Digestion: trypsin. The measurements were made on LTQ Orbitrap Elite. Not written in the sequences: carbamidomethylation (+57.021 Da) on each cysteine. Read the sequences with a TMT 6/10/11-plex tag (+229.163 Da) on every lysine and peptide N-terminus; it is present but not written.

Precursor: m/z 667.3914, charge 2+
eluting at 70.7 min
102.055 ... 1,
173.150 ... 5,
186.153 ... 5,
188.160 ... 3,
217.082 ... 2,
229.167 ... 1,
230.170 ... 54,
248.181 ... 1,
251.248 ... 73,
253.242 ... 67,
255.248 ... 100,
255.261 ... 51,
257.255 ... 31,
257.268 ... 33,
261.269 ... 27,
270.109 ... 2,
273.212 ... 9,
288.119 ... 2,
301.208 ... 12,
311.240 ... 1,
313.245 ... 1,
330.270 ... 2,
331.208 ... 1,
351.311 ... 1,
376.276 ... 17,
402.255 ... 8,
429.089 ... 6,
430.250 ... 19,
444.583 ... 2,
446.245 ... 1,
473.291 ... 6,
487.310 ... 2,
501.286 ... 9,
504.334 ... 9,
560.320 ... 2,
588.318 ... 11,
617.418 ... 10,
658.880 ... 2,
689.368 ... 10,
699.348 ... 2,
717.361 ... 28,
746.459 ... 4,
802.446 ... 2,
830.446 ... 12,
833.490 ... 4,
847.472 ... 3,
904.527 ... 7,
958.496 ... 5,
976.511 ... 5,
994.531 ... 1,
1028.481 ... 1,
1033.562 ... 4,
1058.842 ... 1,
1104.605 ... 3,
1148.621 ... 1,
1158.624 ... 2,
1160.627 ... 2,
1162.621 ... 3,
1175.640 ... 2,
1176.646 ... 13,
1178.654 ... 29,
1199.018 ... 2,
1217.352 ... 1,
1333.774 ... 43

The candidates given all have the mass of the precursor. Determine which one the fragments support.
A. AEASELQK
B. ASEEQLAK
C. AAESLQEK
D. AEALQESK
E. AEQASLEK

Final answer: A, AEASELQK. Per candidate, the matched b and y ions number 14 for A, 4 for B, 8 for C, 8 for D and 6 for E.

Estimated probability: 99%
Peak labels:
230.170,cleaved tag
1333.774,prec
717.361,b_5
430.250,b_2
376.276,y_1
830.446,b_6
301.208,b_1
588.318,b_4
689.368,a_5
617.418,y_3
501.286,b_3
504.334,y_2
273.212,a_1
402.255,a_2
904.527,y_6
473.291,a_3
958.496,b_7
1033.562,y_7
833.490,y_5
746.459,y_4
288.119,int EAS
487.310,y_2-NH3
270.109,int EAS-H2O
560.320,a_4
802.446,a_6
699.348,b_5-H2O
658.880,prec-NH3(2+)
102.055,immonium E